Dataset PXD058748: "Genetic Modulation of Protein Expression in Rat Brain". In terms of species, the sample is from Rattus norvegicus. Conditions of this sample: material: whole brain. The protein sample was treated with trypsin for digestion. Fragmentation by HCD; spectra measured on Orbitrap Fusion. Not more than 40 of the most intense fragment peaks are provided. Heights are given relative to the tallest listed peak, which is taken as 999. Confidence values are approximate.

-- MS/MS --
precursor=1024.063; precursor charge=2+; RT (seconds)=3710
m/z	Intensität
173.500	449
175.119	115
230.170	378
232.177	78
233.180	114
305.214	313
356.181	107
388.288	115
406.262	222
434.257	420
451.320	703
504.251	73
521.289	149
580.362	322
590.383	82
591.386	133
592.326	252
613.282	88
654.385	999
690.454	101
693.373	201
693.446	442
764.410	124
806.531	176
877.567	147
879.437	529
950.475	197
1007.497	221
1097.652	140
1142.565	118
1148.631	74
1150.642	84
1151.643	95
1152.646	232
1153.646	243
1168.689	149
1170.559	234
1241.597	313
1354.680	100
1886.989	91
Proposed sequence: [TMTpro]-ESATADAGYAILEK[TMTpro]
Match confidence: almost certain
PTMs: a TMTpro tag on the N-terminus and a TMTpro tag on K14
Molecular formula: C78[13C]14H149N17[15N]4O30
Share of listed intensity explained: 60%
Protein: RNA-binding protein 10 (Rbm10, P70501)
Protein positions: 608-621
Neutral mass: 2046.111 Da
Order not fixed by the main ion series: none
What each peak is: 451.320 y1; 580.362 y2; 693.446 y3; 806.531 y4; 877.567 y5; 1097.652 y7; 1168.689 y8; 434.257 b1; 521.289 b2; 592.326 b3; 693.373 b4; 764.410 b5; 879.437 b6; 950.475 b7; 1007.497 b8; 1170.559 b9; 1241.597 b10; 1354.680 b11; 406.262 a1; 1142.565 a9; 305.214 intact tag